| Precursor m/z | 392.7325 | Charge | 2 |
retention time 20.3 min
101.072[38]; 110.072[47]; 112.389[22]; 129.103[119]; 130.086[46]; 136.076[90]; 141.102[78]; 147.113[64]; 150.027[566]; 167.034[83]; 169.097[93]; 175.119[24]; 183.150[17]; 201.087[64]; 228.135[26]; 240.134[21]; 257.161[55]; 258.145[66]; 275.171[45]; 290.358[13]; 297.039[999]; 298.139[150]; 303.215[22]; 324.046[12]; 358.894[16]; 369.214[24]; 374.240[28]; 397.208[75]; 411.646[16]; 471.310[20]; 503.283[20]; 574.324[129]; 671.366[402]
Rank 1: IPAEVQK (confidence 99%)
Formula: C35H61N9O11
Theoretical neutral mass: 783.4491 Da
Protein: Pyruvate ferredoxin/flavodoxin oxidoreductase (TPE_0803, S6A867)
Position in protein: 525-531
Order not shown by the fragments: none
Ions assigned: 101.072 imm Q; 129.103 y1-H2O; 130.086 y1-NH3; 147.113 y1; 183.150 a2; 257.161 y2-H2O; 258.145 y2-NH3; 275.171 y2; 298.139 internal PAE; 374.240 y3; 397.208 internal PAEV; 503.283 y4; 574.324 y5; 671.366 y6

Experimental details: Sample conditions: organism: Treponema pedis; material: cell pellet. Proteins were subjected to digestion with trypsin. The data come from Q Exactive.